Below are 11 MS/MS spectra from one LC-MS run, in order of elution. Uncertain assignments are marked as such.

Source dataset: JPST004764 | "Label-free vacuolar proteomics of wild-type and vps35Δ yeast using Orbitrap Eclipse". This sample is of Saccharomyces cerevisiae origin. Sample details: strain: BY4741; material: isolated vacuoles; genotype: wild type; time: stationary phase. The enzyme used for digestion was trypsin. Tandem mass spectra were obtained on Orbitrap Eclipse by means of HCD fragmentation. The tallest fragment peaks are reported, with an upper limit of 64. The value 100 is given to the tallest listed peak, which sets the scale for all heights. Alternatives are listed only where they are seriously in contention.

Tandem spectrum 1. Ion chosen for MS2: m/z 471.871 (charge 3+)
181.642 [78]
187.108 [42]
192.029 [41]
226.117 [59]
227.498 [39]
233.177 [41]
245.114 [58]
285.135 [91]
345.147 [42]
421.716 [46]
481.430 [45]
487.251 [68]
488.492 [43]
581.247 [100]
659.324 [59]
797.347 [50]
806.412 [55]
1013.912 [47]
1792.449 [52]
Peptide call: unassigned

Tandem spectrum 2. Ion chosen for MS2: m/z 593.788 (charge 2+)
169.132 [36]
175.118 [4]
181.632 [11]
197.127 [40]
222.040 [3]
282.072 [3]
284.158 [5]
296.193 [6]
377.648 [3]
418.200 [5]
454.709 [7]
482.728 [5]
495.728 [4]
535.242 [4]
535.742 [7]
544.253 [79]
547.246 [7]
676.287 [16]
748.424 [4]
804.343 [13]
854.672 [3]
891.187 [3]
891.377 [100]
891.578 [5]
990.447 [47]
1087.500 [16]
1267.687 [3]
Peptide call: unidentified

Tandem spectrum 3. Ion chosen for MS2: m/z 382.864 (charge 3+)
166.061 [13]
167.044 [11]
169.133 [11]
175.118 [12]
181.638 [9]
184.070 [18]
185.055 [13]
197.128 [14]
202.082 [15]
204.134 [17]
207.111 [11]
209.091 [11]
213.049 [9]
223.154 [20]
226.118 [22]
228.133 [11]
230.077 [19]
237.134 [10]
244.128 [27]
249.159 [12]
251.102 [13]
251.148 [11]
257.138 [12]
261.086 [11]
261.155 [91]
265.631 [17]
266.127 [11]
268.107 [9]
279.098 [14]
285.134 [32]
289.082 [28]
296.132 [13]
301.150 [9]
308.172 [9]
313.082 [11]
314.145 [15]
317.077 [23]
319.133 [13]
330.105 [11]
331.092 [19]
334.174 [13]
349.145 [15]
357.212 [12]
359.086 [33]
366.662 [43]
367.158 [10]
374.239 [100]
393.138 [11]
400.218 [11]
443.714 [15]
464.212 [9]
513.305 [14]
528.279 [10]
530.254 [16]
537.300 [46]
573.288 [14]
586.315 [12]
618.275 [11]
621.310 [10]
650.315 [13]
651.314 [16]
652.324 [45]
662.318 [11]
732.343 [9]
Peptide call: no peptide assigned

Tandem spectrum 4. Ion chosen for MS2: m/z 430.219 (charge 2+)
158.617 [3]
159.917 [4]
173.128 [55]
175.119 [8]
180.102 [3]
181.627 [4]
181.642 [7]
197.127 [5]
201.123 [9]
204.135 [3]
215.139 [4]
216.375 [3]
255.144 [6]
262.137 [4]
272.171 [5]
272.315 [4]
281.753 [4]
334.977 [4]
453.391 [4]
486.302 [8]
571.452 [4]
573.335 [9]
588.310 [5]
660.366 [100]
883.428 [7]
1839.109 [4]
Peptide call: (+42.01)-M(+15.99)PSLTPR
ID confidence: strong, 85%
Modified residues: acetylation on the N-terminus and oxidation on M1
Elemental formula: C36H62N10O12S
Organism: Saccharomyces cerevisiae
Annotated peaks:
175.119 y1
255.144 y2-NH3
272.171 y2
486.302 y4
573.335 y5

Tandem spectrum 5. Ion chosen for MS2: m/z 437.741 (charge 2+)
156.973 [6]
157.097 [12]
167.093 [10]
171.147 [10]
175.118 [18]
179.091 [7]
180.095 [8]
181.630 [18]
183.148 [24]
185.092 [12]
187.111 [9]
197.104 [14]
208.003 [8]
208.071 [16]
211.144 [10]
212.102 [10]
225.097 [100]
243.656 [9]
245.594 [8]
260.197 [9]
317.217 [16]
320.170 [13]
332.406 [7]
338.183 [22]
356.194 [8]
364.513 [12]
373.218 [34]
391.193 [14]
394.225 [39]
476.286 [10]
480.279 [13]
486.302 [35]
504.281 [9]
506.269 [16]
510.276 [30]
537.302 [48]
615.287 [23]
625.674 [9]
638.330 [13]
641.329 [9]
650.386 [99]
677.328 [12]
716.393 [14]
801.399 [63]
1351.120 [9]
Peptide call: unidentified

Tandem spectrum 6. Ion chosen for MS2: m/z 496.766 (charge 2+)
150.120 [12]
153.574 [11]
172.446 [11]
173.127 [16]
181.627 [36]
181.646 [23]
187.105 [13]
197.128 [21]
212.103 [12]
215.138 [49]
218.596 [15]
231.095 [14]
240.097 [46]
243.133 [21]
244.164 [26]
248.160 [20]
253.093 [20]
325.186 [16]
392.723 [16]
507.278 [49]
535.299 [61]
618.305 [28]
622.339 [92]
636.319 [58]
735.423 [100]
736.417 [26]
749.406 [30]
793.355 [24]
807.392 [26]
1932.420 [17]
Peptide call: EQLSSSLTK
ID confidence: strong, 90%
Modified residues: none
Elemental formula: C41H73N11O17
Organism: Saccharomyces cerevisiae
Annotated peaks:
240.097 b2-H2O
248.160 y2
535.299 y5
622.339 y6
735.423 y7

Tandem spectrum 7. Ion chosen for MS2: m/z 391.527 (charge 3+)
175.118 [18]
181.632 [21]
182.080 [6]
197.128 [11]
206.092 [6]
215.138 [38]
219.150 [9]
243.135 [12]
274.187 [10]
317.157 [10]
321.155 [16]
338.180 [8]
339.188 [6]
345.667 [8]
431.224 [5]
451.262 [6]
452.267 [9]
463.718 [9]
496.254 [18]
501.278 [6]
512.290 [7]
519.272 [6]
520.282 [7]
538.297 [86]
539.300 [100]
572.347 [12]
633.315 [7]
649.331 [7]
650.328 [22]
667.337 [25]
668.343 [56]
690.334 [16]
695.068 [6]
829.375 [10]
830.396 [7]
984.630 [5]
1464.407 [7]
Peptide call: no reliable match

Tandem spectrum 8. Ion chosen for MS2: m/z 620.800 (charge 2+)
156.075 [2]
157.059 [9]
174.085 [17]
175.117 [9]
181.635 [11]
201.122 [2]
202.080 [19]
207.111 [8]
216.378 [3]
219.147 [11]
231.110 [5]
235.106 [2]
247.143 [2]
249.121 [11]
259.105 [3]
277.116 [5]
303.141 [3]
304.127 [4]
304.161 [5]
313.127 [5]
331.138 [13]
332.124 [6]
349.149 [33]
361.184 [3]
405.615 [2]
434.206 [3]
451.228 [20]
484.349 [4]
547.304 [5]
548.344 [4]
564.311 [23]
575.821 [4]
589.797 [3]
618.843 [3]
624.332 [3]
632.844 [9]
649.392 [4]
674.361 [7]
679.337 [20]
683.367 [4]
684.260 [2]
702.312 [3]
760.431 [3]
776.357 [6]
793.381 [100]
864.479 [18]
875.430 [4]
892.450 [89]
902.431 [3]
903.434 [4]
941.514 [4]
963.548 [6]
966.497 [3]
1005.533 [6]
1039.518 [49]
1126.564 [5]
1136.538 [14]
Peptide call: none found

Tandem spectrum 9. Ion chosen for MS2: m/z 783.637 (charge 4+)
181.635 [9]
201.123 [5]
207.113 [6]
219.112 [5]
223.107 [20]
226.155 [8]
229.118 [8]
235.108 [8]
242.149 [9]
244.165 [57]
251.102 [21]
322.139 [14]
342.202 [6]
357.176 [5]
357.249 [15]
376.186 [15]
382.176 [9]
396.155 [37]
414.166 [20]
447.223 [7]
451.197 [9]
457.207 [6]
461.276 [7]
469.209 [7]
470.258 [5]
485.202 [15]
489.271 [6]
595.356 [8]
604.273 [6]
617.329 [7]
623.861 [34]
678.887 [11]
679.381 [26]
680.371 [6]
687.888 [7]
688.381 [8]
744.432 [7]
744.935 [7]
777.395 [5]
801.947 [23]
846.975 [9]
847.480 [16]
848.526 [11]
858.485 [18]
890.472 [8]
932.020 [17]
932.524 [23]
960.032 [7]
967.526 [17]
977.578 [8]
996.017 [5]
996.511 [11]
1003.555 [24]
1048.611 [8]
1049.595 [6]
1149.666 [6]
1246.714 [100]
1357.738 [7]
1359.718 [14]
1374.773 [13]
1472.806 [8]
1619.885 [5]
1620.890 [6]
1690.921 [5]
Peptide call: unknown

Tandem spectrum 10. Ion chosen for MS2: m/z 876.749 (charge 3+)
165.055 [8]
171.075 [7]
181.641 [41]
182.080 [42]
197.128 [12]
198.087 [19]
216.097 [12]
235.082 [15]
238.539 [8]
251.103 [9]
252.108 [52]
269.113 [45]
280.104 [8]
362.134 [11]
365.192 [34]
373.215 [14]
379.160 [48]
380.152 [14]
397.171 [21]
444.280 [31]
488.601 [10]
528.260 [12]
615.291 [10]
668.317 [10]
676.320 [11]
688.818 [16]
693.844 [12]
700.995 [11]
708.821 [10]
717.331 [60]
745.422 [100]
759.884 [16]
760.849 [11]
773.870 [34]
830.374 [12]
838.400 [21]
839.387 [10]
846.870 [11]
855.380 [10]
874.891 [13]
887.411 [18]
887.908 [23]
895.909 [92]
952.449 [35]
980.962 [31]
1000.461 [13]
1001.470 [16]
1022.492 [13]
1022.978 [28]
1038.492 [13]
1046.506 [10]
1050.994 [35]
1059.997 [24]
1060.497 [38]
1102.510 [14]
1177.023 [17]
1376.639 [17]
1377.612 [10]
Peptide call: not identified

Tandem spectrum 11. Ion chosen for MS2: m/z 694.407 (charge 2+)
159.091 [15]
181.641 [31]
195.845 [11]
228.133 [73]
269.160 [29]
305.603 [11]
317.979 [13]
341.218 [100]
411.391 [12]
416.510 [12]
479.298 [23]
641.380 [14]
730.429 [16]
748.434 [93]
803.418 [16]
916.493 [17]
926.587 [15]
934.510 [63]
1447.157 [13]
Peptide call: NLILSVLNTTATK
ID confidence: weak, 60%
Annotated peaks:
228.133 b2
341.218 b3
748.434 y7
916.493 y9-H2O
934.510 y9